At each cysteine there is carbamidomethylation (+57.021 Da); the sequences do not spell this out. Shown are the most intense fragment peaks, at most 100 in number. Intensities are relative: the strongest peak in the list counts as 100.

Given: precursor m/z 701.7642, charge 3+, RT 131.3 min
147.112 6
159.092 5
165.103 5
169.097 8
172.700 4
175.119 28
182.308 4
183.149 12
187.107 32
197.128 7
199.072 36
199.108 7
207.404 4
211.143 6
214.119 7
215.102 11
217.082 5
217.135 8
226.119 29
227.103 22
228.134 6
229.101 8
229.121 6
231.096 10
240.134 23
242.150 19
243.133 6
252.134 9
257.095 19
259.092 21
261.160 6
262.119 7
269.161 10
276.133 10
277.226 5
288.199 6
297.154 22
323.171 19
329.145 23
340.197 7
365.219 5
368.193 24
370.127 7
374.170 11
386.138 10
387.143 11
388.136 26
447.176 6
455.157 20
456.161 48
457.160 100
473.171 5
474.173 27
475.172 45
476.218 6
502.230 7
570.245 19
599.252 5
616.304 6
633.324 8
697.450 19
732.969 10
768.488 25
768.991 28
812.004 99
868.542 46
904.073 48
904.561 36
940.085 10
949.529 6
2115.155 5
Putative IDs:
#1 AGPAALSAAAAAALAAALLLLRR [0.90]
Elemental formula: C94H167N29O25 | Calculated mass: 2102.2688 Da | Intensity explained: 35% | Bonds covered: 8 of 22 | Species: Homo sapiens | Measured neutral mass: 2102.271 Da | Residues whose order the peaks leave open: A1-P3, A10-R22
Interpreted peaks: y1 = 175.119, AAA internal = 214.119, b3 = 226.119, PAA internal = 240.134, a4 = 269.161, b4 = 297.154, a5 = 340.197, b5 = 368.193, y14^2 = 697.450, y15^2 = 732.969, y16^2 = 768.488, y16^2+i = 768.991, y17^2 = 812.004, y18^2 = 868.542, y19^2 = 904.073

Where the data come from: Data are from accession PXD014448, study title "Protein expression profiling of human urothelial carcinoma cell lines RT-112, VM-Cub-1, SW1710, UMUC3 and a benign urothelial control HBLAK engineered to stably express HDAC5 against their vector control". Sample: Homo sapiens. The sample: strain: RT-112; material: cultured cells; genotype: HDAC5 overexpression (lentiviral); health: urothelial carcinoma; medium: DMEM GlutaMAX with 10% fetal calf serum. The protein sample was treated with trypsin for digestion. Instrument and fragmentation method: Q Exactive, HCD.